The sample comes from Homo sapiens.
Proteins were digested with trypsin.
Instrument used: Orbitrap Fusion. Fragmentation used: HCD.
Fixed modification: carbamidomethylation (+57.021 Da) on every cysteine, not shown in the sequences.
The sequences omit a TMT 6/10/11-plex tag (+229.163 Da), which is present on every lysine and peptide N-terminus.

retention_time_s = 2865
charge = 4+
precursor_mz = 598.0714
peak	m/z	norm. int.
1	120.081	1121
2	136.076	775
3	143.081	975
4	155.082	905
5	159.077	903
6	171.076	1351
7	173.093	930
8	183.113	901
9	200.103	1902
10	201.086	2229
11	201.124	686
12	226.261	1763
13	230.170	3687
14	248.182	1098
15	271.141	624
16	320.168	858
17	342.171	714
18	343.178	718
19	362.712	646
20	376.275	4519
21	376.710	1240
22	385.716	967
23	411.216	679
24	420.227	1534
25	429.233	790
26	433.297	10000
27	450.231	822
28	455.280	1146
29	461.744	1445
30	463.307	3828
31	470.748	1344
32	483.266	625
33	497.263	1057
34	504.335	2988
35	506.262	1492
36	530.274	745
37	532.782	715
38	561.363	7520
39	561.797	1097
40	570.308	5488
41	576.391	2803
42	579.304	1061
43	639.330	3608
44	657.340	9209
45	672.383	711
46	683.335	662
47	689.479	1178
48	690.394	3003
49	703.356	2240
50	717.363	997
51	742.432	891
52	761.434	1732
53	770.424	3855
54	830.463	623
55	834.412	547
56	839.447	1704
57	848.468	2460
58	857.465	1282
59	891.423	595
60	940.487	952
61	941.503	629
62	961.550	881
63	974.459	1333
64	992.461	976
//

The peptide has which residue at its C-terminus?
Lysine, K.

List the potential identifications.
GPADSLSTAAGAAELSAEGAGK
Conf.: 99%

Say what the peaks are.
y1 376.275 | y2 433.297 | y3 504.335 | y5 690.394 | y6 761.434 | y7 848.468 | y8 961.550 | b3 455.280 | b4 570.308 | b5 657.340 | b6 770.424 | y5-H2O 672.383 | y7-H2O 830.463 | b5-H2O 639.330 | b7-H2O 839.447 | b8-H2O 940.487 | a6 742.432 | AA internal 143.081 | TA-H2O internal 155.082 | SA internal 159.077 | TA internal 173.093 | SL-H2O internal 183.113 | AAG internal 200.103 | AE internal 201.086 | SL internal 201.124 | AAGA internal 271.141 | whole tag 230.170

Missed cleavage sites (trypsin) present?
No, none.

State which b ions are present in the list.
b3, b4, b5 and b6.